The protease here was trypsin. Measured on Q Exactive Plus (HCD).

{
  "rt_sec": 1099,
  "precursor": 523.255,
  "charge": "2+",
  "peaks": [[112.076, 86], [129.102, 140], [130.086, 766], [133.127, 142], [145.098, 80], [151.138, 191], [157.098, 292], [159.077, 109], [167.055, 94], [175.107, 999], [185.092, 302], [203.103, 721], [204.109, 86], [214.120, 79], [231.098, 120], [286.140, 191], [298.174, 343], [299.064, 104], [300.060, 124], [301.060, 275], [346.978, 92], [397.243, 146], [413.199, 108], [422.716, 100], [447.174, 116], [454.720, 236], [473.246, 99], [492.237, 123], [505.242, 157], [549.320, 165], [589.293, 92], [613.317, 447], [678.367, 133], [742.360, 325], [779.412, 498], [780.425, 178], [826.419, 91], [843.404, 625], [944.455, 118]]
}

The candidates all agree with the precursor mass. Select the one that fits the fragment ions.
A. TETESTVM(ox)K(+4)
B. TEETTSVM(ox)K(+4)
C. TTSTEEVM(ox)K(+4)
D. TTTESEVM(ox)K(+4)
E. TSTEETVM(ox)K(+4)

Which one? D, TTTESEVM(ox)K(+4). b and y ion matches: 5 for A, 5 for B, 6 for C, 8 for D and 4 for E.

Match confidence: 99%
Fragment assignments: {"y1-18": 133.127, "y1": 151.138, "a2": 175.107, "b2-18": 185.092, "b2": 203.103, "b2 13C": 204.109, "internal TE": 231.098, "b3-18": 286.140, "y2": 298.174, "y3": 397.243, "y7-18^2": 413.199, "internal TESE": 447.174, "y5-64": 549.320, "y5": 613.317, "y6": 742.360, "y7-64": 779.412, "y7": 843.404, "y8": 944.455}